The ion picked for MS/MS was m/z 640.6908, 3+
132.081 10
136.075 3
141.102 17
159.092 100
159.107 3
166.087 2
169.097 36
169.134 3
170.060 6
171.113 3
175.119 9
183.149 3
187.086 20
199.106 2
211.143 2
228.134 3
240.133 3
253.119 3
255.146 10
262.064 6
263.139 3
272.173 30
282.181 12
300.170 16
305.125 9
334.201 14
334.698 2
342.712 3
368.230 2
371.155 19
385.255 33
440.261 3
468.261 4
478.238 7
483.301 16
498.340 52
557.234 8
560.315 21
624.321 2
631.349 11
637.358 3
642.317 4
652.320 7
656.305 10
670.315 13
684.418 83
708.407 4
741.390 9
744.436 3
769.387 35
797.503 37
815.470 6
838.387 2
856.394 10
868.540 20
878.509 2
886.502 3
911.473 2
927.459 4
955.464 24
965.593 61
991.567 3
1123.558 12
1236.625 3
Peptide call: VPTGDWLWPAIWLLPR (confident)
Modifications: none; Elemental formula: C96H138N22O20; Monoisotopic mass: 1919.0458 Da; Backbone bonds with an ion: 10 of 15; Protein's organism: Psylliodes chrysocephalus; Stretches of unproven order: V1-W6
Ion assignments:
- int. PA-CO, 141.102
- Imm-W, 159.092
- int. PA, 169.097
- a2, 169.134
- int. PT-CO, 171.113
- y1, 175.119
- int. LP-CO, 183.149
- int. PT, 199.106
- int. LP, 211.143
- y2-NH3, 255.146
- y2, 272.173
- int. PAI, 282.181
- int. WL, 300.170
- y5-NH3++, 334.201
- y5++, 342.712
- y3-NH3, 368.230
- int. PTGD, 371.155
- y3, 385.255
- int. LWPA, 468.261
- y8++, 483.301
- y4, 498.340
- int. PTGDW, 557.234
- b6, 656.305
- int. PTGDWL, 670.315
- y5, 684.418
- a7, 741.390
- b7, 769.387
- y6, 797.503
- y7, 868.540
- b8, 955.464
- y8, 965.593
- b10, 1123.558

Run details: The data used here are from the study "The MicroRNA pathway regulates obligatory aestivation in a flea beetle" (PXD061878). Material from Psylliodes chrysocephalus was analysed. The sample: material: whole body, adult females (pool of 4). Cleaved with trypsin. Mass spectrometer Q Exactive, fragmentation HCD.